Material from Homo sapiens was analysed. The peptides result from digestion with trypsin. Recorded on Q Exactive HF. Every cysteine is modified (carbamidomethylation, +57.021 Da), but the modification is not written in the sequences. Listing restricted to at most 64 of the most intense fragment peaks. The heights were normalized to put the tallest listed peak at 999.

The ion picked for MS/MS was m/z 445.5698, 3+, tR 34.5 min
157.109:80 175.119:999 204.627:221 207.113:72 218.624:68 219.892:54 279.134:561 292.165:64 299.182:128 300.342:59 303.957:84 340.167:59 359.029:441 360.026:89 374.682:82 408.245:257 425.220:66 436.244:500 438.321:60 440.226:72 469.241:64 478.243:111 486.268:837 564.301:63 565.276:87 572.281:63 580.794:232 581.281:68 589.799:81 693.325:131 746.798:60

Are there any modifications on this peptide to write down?
None.

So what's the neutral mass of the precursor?
1333.688 Da; that is (m/z − 1.00728) times 3.

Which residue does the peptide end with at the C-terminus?
R, that is, arginine.

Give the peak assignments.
{"y1-18": 157.11, "y1": 175.12, "b7^2+": 425.22, "y4-17": 469.24, "b4": 478.24, "y4": 486.27, "b5": 565.28, "b10-17^2+": 572.28, "b10^2+": 580.79, "y10-17^2+": 581.28, "y10^2+": 589.80, "b6": 693.33}

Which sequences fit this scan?
RSFSSQRPVDR
ID confidence: 0.99
Other candidates: none

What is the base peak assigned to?
That peak, m/z 175.119, is y1: the last residue (R), charge 1+.

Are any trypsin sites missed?
1 (after R1).